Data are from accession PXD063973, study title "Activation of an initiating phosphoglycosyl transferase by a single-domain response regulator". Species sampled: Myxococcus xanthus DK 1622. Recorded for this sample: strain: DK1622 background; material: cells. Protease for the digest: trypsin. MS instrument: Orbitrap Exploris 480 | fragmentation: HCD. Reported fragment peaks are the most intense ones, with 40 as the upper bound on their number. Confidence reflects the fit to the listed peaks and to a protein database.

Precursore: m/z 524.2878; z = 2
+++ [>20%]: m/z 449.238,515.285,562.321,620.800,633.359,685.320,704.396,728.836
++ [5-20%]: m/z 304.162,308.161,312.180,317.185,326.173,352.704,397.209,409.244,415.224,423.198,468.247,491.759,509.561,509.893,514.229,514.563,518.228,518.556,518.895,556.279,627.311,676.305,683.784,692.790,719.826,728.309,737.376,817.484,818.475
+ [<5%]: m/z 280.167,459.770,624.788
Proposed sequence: ETIAAIHHR - 0.99
Modified residues: none
Calculated monoisotopic mass: 1046.5621 Da
Precursor error: -1.0 ppm
Share of listed intensity explained: 45%
Organism: Myxococcus xanthus
Neutral mass: 1046.561 Da
Stretches of unproven order: H8-R9
Marked peaks: y6 704.396; y5 633.359; precursor-H2O²⁺ 515.285; y3 449.238; y4 562.321; y6²⁺ 352.704; y7 817.484; y7²⁺ 409.244; y2 312.180; b3-H2O 326.173; b4-H2O 397.209; y5²⁺ 317.185; b5-H2O 468.247; b4 415.224; y8²⁺ 459.770